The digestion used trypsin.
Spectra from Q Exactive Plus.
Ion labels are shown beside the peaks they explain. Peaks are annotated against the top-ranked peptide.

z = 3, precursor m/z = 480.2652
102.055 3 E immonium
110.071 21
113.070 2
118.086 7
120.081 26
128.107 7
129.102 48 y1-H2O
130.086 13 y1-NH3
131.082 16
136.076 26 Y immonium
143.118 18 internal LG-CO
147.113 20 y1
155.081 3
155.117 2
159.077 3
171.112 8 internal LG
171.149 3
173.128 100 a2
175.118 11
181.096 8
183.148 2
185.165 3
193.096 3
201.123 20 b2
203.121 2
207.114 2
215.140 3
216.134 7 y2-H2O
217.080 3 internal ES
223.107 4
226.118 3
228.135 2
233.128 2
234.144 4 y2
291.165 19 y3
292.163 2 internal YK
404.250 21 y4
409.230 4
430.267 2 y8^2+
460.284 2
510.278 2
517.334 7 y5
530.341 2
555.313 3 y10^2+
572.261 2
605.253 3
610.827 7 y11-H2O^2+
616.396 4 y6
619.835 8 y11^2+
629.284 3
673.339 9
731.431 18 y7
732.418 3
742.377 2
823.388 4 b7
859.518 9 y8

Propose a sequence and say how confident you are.
SIESYKDVILGSK (secure, 99%)

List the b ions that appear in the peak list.
b2 and b7.

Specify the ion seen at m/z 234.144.
It is y2 at m/z 234.144: the last 2 residues (SK), charge 1+.

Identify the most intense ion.
The ion a2 gives the peak at m/z 173.128; it corresponds to the first 2 residues (SI), charge 1+, minus CO.

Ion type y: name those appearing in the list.
y1, y2, y3, y4, y5, y6, y7, y8, y10 and y11.